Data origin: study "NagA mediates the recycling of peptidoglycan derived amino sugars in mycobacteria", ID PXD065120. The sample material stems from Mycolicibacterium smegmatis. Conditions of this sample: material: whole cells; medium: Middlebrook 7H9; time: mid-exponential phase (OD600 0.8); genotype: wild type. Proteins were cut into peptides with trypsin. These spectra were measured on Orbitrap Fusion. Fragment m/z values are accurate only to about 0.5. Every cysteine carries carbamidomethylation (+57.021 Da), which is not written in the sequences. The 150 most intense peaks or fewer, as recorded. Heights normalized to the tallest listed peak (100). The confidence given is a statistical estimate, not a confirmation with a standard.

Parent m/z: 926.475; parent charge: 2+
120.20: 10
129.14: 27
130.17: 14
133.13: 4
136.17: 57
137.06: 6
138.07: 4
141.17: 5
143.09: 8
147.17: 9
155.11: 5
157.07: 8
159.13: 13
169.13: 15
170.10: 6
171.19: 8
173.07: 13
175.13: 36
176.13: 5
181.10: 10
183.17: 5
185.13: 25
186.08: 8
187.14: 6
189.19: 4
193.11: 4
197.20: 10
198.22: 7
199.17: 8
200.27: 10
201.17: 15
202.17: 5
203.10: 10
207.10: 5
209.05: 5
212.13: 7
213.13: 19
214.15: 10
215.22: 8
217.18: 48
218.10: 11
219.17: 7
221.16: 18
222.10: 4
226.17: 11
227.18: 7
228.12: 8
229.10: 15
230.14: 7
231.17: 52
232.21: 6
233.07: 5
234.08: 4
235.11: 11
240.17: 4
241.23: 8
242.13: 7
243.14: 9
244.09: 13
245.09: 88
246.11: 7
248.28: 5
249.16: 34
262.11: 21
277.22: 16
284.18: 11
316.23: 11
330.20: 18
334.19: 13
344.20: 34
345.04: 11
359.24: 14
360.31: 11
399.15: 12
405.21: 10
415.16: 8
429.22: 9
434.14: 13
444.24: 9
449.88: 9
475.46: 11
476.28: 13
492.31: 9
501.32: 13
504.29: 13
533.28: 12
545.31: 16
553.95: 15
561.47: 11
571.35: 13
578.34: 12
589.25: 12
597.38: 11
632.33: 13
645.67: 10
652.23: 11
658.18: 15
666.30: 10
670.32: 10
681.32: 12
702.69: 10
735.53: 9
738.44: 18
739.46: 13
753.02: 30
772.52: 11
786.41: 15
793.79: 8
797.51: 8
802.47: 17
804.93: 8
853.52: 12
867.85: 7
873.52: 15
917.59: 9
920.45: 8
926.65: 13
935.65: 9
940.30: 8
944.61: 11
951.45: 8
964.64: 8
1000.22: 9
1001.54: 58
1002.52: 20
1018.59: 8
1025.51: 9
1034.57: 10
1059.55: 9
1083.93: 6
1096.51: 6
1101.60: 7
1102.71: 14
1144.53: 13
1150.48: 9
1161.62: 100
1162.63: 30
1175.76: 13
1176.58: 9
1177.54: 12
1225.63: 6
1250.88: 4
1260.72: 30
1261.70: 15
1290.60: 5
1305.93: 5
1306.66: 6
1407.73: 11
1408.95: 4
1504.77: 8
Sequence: FTVPFVCGATNLGEALR (confidence 99%)
Elemental formula: C83H130N22O24S | Intensity explained: 30% | From protein: Pyridoxal 5'-phosphate synthase subunit PdxS (pdxS, A0QWG8) | Organism: Mycolicibacterium smegmatis | Order not shown by the fragments: F1-T2, N11-L12, G13-E14, A15-L16
Matched peaks: y1 = 175.13, a2 = 221.16, b2-H2O = 231.17, b2 = 249.16, b3-H2O = 330.20, y3 = 359.24, y10++ = 501.32, y5 = 545.31, y14++ = 753.02, y7 = 772.52, y15++ = 802.47, y8 = 873.52, parent-H2O++ = 917.59, y9 = 944.61, a9 = 951.45, y10 = 1001.54, y10 13C = 1002.52, y11-NH3 = 1144.53, y11 = 1161.62, y11 13C = 1162.63, b11-NH3 = 1177.54, y12 = 1260.72, y12 13C = 1261.70, b12-NH3 = 1290.60, y13 = 1407.73, y14 = 1504.77